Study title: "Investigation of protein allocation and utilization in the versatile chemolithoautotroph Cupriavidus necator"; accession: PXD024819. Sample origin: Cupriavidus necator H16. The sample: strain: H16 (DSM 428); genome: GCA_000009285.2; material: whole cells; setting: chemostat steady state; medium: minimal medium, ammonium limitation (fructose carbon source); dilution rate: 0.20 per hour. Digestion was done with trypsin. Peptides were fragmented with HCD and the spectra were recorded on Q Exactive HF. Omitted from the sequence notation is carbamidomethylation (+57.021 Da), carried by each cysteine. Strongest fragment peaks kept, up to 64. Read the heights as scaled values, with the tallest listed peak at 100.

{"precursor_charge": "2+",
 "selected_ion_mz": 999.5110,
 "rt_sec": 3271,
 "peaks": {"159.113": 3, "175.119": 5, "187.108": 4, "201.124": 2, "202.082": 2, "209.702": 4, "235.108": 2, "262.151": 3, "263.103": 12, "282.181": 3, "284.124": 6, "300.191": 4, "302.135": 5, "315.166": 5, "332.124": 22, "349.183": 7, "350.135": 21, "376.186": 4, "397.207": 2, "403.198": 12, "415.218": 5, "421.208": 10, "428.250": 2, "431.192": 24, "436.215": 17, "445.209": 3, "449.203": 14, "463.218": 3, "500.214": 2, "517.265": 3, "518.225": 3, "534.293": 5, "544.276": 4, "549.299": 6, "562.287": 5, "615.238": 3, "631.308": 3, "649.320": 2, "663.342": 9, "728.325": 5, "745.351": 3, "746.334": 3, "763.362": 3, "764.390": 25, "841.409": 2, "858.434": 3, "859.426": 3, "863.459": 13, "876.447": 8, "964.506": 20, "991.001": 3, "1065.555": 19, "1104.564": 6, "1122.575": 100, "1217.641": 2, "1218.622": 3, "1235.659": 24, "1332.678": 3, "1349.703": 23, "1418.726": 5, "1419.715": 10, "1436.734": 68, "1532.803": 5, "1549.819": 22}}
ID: FDSVISNLGTTVTNLSSSR (99%)
Calculated mass: 1997.0065 Da; Mass error: +0.4 ppm; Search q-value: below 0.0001; Order not fixed by the main ion series: F1-D2
Explained peaks: 159.113 int(SV-CO), 175.119 y1, 187.108 int(SV), 201.124 int(IS), 202.082 int(SN), 235.108 a2, 262.151 y2, 263.103 b2, 282.181 int(SVI-H2O), 284.124 int(DSV-H2O), 300.191 int(SVI), 302.135 int(DSV), 315.166 int(ISN), 332.124 b3-H2O, 349.183 y3, 350.135 b3, 415.218 int(DSVI), 421.208 a4, 428.250 int(ISNL), 431.192 b4-H2O, 436.215 y4, 449.203 b4, 534.293 a5, 544.276 b5-H2O, 549.299 y5, 562.287 b5, 631.308 b6-H2O, 649.320 b6, 663.342 y6, 745.351 b7-H2O, 746.334 b7-NH3, 763.362 b7, 764.390 y7, 858.434 b8-H2O, 859.426 b8-NH3, 863.459 y8, 876.447 b8, 964.506 y9, 991.001 p-NH3^2+, 1065.555 y10, 1104.564 y11-H2O, 1122.575 y11, 1217.641 y12-H2O, 1235.659 y12, 1332.678 y13-NH3, 1349.703 y13, 1418.726 y14-H2O, 1419.715 y14-NH3, 1436.734 y14, 1532.803 y15-NH3, 1549.819 y15